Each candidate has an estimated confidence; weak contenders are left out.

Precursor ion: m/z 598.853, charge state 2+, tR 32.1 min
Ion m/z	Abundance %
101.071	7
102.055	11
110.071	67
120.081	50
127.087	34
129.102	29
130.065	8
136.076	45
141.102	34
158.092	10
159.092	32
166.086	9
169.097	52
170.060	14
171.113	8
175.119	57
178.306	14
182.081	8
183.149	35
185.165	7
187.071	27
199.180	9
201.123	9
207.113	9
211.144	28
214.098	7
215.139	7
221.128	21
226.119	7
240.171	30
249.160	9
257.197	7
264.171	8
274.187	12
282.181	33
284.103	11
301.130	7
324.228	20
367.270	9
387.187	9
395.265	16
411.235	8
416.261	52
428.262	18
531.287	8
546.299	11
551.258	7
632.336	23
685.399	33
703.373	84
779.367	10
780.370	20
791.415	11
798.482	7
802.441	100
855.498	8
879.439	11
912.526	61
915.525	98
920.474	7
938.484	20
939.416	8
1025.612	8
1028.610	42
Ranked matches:
* APILVATDVAAR [firm, 99%]
Calculated monoisotopic mass: 1195.6925 Da
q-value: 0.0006
Species: Scylla paramamosain
Residues whose order the peaks leave open: A1-P2, V9-A11
Ion assignments: y8 at 802.441 | y9 at 915.525 | y7 at 703.373 | y1 at 175.119 | b2 at 169.097 | y4 at 416.261 | y10 at 1028.610 | int. PI-28 at 183.149 | a2 at 141.102 | b3 at 282.181 | int. PI at 211.144 | y6 at 632.336 | int. PIL at 324.228 | b4 at 395.265 | y1-17 at 158.092 | a4 at 367.270 | int. VATD at 387.187 | y5 at 531.287 | int. VA at 171.113 | b3-18 at 264.171

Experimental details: Species: Scylla paramamosain. The peptides result from digestion with trypsin. Peptides were fragmented with HCD and the spectra were recorded on Orbitrap Fusion Lumos.